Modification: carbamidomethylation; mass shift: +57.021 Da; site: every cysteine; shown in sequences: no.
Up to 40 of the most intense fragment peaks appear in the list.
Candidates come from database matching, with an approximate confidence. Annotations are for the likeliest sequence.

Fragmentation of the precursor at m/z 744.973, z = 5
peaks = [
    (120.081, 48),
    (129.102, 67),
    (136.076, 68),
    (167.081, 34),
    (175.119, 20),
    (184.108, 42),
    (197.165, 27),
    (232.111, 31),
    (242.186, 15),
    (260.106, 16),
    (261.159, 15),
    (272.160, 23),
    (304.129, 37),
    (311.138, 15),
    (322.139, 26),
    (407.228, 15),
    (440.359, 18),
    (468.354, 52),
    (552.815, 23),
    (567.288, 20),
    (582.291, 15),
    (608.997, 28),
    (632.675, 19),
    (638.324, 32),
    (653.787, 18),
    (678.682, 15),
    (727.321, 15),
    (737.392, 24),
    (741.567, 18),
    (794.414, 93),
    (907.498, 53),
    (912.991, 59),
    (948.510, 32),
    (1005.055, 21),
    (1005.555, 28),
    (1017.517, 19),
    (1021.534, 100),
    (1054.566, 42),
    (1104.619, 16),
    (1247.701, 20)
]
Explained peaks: 175.119 y1 | 912.991 y16^2 | 608.997 y16^3 | 948.510 y17^2 | 632.675 y17^3 | 1005.055 y18^2 | 260.106 b2 | 232.111 a2 | 741.567 prec-NH3^5 | 120.081 Imm-F | 136.076 Imm-Y | 1005.555 y18^2+i
Peptide matches:
- QMPDNRVQCCLYFIAPSGHGLKPLDIEFMKR (60%)

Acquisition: The sample was taken from Homo sapiens. Digest: trypsin. Precursors were fragmented using HCD.